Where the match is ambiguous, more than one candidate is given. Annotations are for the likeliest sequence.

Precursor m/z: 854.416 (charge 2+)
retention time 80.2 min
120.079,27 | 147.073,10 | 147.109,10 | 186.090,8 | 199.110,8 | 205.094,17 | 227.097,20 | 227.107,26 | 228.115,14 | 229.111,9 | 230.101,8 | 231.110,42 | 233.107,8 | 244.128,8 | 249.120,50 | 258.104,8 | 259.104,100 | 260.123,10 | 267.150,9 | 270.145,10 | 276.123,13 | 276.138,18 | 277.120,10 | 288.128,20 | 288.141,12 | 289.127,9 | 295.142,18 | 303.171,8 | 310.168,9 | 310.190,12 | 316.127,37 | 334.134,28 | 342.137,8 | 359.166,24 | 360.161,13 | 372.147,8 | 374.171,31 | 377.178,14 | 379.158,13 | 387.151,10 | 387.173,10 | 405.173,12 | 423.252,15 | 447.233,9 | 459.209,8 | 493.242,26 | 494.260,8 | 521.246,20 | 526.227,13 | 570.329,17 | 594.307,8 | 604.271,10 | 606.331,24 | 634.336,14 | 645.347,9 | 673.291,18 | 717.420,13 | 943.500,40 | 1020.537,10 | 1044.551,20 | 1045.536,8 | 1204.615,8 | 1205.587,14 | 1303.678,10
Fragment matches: 120.079 -> Imm-F, 249.120 -> a_2, 259.104 -> b_2-H2O, 277.120 -> b_2, 316.127 -> b_3-H2O, 334.134 -> b_3, 374.171 -> internal PEF, 387.173 -> b_4-H2O, 405.173 -> b_4, 423.252 -> y_3, 570.329 -> y_4, 943.500 -> y_7, 1044.551 -> y_8
Shortlist:
* EFGAVC[+57.0215]TPEFFLYK (almost certain)
Mods: carbamidomethylation on C6
Formula: C82H114N16O22S
Explained intensity: 38%
Bond coverage: 7 of 13
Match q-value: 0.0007
Neutral mass: 1706.817 Da
Order not shown by the fragments: E1-F2, V5-C6, P8-F10, L12-K14

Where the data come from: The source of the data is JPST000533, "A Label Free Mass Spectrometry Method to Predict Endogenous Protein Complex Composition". Sample from Arabidopsis thaliana. Enzyme used for proteolysis: trypsin.